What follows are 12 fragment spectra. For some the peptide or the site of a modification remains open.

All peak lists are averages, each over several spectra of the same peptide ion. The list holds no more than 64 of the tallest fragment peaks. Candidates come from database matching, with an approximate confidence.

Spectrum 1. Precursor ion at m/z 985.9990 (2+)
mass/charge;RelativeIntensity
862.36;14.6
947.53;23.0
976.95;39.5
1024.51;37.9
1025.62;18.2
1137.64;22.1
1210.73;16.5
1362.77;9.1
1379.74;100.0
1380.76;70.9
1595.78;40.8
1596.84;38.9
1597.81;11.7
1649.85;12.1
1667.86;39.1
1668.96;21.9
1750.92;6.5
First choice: [+304.2054]-ATDNQLYVATC[+57.0215]SPAR, probability 90%
Annotated peaks: 1024.51 = y9; 1137.64 = y10; 1379.74 = y12; 1595.78 = y14; 947.53 = b6; 1362.77 = y12-NH3; 976.95 = p-H2O^2+; 1025.62 = y9 M+1; 1380.76 = y12 M+1; 1596.84 = y14 M+1

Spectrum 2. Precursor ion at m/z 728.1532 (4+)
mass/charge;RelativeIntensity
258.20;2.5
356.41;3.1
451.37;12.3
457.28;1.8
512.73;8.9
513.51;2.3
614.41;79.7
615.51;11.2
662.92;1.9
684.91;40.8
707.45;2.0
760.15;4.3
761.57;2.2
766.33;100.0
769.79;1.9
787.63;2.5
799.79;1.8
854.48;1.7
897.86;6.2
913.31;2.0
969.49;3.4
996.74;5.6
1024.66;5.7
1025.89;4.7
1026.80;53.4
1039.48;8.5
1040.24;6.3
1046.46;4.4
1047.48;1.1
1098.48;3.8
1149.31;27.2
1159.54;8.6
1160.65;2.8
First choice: [+304.2054]-IPVPFPDPAGDTTVLIGDWYK[+304.2054], probability 60%; alternatively something else, probability 40%
Annotated peaks: 451.37 = y1; 1026.80 = y16^2+; 258.20 = b2^2+; 356.41 = b4^2+; 913.31 = b15^2+; 614.41 = y2 or b3

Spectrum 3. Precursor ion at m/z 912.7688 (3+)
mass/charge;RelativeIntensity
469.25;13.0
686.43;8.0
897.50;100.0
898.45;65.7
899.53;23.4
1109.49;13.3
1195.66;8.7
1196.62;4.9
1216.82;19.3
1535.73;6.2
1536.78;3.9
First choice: [+304.2054]-DGEYEPAEK[+304.2054]PDPDTDYMR, probability 90%
Annotated peaks: 469.25 = y3; 897.50 = y7; 1109.49 = y9; 1195.66 = b8; 1196.62 = b8 M+1

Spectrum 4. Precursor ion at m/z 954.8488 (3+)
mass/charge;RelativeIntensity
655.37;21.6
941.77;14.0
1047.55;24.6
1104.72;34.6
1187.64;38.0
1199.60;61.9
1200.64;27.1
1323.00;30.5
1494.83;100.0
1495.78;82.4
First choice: [+304.2054]-ITC[+57.0215]PTVAGTYPVVLFFHGFYLR, probability 60%; alternatively something else, probability 40%
Annotated peaks: 655.37 = y5; 1199.60 = y9; 1494.83 = y12; 1047.55 = b7; 1104.72 = b17^2+; 1187.64 = b9-H2O; 1200.64 = y9 M+1; 1495.78 = y12 M+1

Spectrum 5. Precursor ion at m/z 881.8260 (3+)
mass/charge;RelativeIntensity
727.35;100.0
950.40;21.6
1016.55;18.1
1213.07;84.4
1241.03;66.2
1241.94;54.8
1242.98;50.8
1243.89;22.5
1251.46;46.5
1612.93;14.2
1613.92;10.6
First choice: [+304.2054]-FC[+57.0215]DALISIREEIAQIEK[+304.2054], probability 60%; alternatively something else, probability 40%
Annotated peaks: 1016.55 = y15^2+; 727.35 = b3; 950.40 = y14-H2O^2+ or y14-NH3^2+

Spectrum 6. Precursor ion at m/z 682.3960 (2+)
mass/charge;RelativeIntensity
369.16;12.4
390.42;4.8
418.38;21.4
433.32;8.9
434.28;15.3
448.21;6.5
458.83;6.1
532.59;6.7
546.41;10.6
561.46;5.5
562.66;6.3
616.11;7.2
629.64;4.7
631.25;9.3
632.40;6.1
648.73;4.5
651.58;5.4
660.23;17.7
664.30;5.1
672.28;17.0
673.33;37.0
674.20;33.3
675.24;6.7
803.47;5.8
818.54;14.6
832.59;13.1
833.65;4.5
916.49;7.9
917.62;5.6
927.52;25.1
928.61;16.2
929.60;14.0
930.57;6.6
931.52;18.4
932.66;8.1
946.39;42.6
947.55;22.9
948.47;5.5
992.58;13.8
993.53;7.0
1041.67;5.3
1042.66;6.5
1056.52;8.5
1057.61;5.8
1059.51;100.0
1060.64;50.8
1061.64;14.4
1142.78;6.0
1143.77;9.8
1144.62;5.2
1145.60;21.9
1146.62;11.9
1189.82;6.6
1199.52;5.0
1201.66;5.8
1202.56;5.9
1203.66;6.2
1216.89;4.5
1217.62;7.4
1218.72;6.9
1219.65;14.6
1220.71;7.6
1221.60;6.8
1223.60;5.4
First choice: [+304.2054]-LQEQITTAR, probability 99%
Annotated peaks: 448.21 = y4; 561.46 = y5; 818.54 = y7; 946.39 = y8; 418.38 = b1; 546.41 = b2; 803.47 = b4; 916.49 = b5; 1189.82 = b8; 390.42 = a1; 673.33 = p-H2O^2+; 917.62 = b5 M+1; 947.55 = y8 M+1

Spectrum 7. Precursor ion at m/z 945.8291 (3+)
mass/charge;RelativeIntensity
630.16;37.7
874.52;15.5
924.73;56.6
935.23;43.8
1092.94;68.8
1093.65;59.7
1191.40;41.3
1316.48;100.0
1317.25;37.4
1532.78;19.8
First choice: [+304.2054]-QVVALC[+57.0215]QAPFLLDDPNVGM[+15.9949]LFPA, probability 60%; alternatively something else, probability 40%
Annotated peaks: 1191.40 = y11; 1092.94 = b17^2+; 1316.48 = b21-H2O^2+

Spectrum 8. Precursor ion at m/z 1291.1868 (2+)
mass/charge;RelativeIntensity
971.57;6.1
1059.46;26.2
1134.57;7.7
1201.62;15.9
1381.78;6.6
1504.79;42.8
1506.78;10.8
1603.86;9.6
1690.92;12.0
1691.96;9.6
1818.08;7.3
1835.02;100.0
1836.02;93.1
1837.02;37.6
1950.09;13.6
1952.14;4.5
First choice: [+304.2054]-DVLDGSSVGFVETLEADLAALR, probability 90%
Annotated peaks: 971.57 = y9; 1201.62 = y11; 1504.79 = y14; 1603.86 = y15; 1690.92 = y16; 1835.02 = y18; 1950.09 = y19; 1134.57 = b9; 1818.08 = y18-NH3; 1059.46 = b8-H2O; 1691.96 = y16 M+1; 1836.02 = y18 M+1

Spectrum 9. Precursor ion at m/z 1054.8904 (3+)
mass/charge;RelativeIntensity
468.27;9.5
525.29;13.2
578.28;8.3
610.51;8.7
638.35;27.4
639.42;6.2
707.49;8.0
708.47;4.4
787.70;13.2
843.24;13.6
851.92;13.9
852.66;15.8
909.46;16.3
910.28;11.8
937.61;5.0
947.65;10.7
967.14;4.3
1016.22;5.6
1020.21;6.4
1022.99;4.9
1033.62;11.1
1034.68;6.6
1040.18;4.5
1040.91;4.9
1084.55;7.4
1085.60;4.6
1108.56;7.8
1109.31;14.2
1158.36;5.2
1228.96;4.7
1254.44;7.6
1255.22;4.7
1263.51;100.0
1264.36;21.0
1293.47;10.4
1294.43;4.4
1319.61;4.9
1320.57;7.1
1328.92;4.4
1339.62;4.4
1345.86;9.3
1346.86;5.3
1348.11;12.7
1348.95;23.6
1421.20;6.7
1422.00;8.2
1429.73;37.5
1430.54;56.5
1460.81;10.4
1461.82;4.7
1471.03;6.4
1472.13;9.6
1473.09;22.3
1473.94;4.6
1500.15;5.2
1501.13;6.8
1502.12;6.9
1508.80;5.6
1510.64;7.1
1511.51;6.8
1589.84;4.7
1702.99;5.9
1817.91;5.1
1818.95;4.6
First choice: [+304.2054]-YGLPLVSPVDDEGK[+304.2054]FTEEAGQFR, probability 99%
Annotated peaks: 578.28 = y5; 1084.55 = y9; 787.70 = y11^2+; 1702.99 = y12; 851.92 = y12^2+; 1817.91 = y13; 909.46 = y13^2+; 967.14 = y14^2+; 1108.56 = y17^2+; 1158.36 = y18^2+; 1263.51 = y20^2+; 468.27 = b1; 525.29 = b2; 638.35 = b3; 947.65 = b6; 1345.86 = b10; 1460.81 = b11; 1589.84 = b12; 1040.18 = b14^2+; 1293.47 = b18^2+; 1328.92 = b19^2+; 1421.20 = b21^2+; 610.51 = a3; 1348.11 = y22^2+ or b20-H2O^2+; 639.42 = b3 M+1; 1085.60 = y9 M+1; 1346.86 = b10 M+1; 1461.82 = b11 M+1; 1818.95 = y13 M+1

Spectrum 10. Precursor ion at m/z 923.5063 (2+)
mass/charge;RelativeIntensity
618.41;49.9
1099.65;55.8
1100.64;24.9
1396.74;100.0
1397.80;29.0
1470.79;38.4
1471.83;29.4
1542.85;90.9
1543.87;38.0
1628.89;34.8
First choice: [+304.2054]-ALEEGIEAYDK[+304.2054], probability 90%
Annotated peaks: 1099.65 = y7; 1470.79 = y10; 618.41 = b3; 1100.64 = y7 M+1; 1471.83 = y10 M+1

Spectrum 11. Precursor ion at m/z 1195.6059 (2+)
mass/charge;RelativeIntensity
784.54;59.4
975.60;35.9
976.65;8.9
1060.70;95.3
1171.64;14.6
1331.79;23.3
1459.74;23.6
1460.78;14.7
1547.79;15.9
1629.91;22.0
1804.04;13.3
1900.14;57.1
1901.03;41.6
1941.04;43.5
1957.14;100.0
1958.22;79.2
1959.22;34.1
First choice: [+304.2054]-EGPPVFEQ[+0.9840]PEMTYEK[+304.2054], probability 90%
Annotated peaks: 975.60 = y5; 1459.74 = y9; 1900.14 = y13; 1957.14 = y14; 784.54 = b5; 1060.70 = b7; 1171.64 = b8-H2O; 1629.91 = b12-H2O; 976.65 = y5 M+1; 1460.78 = y9 M+1; 1901.03 = y13 M+1; 1958.22 = y14 M+1

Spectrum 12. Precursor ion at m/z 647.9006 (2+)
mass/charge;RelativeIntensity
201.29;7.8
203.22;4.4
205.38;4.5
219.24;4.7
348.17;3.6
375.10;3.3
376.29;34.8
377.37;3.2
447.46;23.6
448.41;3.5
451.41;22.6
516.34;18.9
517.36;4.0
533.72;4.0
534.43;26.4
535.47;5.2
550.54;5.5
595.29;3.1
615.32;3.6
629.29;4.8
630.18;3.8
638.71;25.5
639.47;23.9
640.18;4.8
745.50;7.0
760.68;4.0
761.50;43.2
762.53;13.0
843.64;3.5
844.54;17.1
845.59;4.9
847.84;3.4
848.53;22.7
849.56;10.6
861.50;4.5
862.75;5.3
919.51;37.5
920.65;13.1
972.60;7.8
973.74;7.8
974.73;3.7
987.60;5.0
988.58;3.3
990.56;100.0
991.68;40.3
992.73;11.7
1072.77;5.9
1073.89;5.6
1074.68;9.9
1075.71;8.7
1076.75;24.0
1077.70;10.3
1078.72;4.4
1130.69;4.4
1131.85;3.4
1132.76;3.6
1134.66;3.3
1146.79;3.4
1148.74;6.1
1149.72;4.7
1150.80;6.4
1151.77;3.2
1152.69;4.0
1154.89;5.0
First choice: [+304.2054]-AASPNVK[+304.2054], probability 95%
Annotated peaks: 451.41 = y1; 550.54 = y2; 761.50 = y4; 848.53 = y5; 919.51 = y6; 376.29 = b1; 447.46 = b2; 534.43 = b3; 745.50 = b5; 844.54 = b6; 516.34 = b3-H2O; 638.71 = p-H2O^2+; 377.37 = b1 M+1; 448.41 = b2 M+1; 535.47 = b3 M+1; 762.53 = y4 M+1; 845.59 = b6 M+1; 849.56 = y5 M+1; 920.65 = y6 M+1

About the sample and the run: Sample from Arabidopsis thaliana. Precursors were fragmented using CID. Expect fragment mass errors of up to 0.5 m/z.